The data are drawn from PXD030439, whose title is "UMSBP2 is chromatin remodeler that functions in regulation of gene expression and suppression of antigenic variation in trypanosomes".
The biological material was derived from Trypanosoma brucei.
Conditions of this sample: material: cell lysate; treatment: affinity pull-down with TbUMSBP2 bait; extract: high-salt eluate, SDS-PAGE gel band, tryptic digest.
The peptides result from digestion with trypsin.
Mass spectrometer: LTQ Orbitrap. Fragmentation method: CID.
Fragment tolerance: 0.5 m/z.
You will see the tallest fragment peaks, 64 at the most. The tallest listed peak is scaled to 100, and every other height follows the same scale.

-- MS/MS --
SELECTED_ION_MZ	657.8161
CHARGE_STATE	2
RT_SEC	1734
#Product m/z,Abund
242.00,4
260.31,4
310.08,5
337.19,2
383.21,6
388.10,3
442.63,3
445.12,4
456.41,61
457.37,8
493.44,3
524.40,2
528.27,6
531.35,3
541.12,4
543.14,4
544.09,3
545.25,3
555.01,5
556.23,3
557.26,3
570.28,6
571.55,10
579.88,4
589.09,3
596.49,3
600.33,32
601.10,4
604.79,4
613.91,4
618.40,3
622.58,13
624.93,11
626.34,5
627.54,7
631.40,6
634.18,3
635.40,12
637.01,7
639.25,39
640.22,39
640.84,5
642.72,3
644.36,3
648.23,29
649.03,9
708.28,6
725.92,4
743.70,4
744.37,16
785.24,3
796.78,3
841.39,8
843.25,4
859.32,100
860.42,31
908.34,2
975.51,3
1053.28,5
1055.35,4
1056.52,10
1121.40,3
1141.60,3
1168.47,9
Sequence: DGSTFVDDPVIK, carrying a sodium ion in place of a proton (+21.982 Da) at an undetermined site
ID confidence: fairly high
Lower-ranked matches: n/a
Protein match: CCT-theta (Tb10.6k15.2330, Q38AE5)
Protein's organism: Trypanosoma brucei
Neutral mass: 1313.618 Da
Interpreted peaks: 456.41 [y4], 571.55 [y5], 708.28 [y6], 600.33 [y11²⁺], 744.37 [b7], 859.32 [b8], 1168.47 [b11], 841.39 [b8-H2O], 457.37 [y4 iso1], 860.42 [b8 iso1]